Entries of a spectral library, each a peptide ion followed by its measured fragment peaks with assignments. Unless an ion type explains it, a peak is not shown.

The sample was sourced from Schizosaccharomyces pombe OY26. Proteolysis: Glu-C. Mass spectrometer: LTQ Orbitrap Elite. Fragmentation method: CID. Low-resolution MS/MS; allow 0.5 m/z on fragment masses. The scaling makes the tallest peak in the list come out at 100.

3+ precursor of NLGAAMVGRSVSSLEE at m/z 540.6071
(737.1 : 100.0) [b15²⁺]
(663.6 : 45.8) [y6 or b14-H2O²⁺]
(697.1 : 18.0) [y14²⁺]
(607.0 : 17.9) [b13-H2O²⁺]
(277.1 : 13.1) [y2]
(564.4 : 10.2) [y5]
(259.0 : 10.0) [y2-H2O]
(672.4 : 9.9) [b14²⁺]
(572.4 : 9.2) [b12²⁺]
(597.5 : 5.8) [y11²⁺]
(477.2 : 4.3) [y4]
ID confidence: confident

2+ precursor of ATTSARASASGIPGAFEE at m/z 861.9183
(1074.7 : 100.0) [b12]
(649.3 : 98.7) [y6]
(1075.6 : 50.6) [b12 iso1]
(650.3 : 32.5) [y6 iso1]
(817.4 : 5.8) [b9]
(904.5 : 3.6) [b10]
(1299.8 : 3.3) [b15]
(906.4 : 3.0) [y9]
(746.4 : 3.0) [b8]
(1056.7 : 2.2) [b12-H2O]
(819.4 : 2.2) [y8]
(818.4 : 2.1) [b9 iso1]
(905.5 : 1.9) [b10 iso1]
(424.2 : 1.8) [y3]
(961.5 : 1.5) [b11]
(588.4 : 1.5) [b6]
(762.4 : 1.2) [y7]
(907.5 : 1.0) [y9 iso1]
ID confidence: confident

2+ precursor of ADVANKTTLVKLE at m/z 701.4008
(1013.6 : 100.0) [b10]
(628.1 : 78.3) [b12²⁺]
(608.5 : 66.8) [y11²⁺]
(389.3 : 58.6) [y3]
(1014.6 : 42.5) [b10 iso1]
(914.5 : 36.6) [b9]
(803.5 : 33.8) [y7]
(1141.7 : 20.6) [b11]
(995.6 : 19.8) [b10-H2O]
(996.6 : 19.8) [b10-NH3]
(1045.7 : 18.4) [y9]
(488.3 : 18.0) [y4]
(261.1 : 17.4) [y2]
(286.1 : 16.7) [b3]
(599.4 : 16.6) [b6]
(915.6 : 14.8) [b9 iso1]
(454.3 : 14.0) [b5-NH3]
(896.6 : 13.0) [b9-H2O]
(390.4 : 12.7) [y3 iso1]
(801.5 : 11.3) [b8]
(471.3 : 11.3) [b5]
(931.7 : 10.4) [y8]
(559.0 : 10.0) [y10²⁺]
(601.4 : 10.0) [y5]
(804.7 : 8.5) [y7 iso1]
(1116.7 : 8.5) [y10]
(1046.8 : 8.1) [y9 iso1]
(1142.9 : 8.0) [b11 iso1]
(582.3 : 8.0) [b6-NH3]
(783.4 : 7.6) [b8-H2O]
ID confidence: confident

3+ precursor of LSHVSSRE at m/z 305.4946
(401.3 : 100.0) [y7²⁺]
(478.2 : 5.9) [y4]
(357.6 : 5.5) [y6²⁺]
(391.2 : 4.6) [y3]
(577.3 : 4.2) [y5]
(148.0 : 4.0) [y1]
(338.2 : 3.6) [b3]
(320.1 : 2.0) [b3-H2O]
(578.2 : 1.2) [y5 iso1]
ID confidence: confident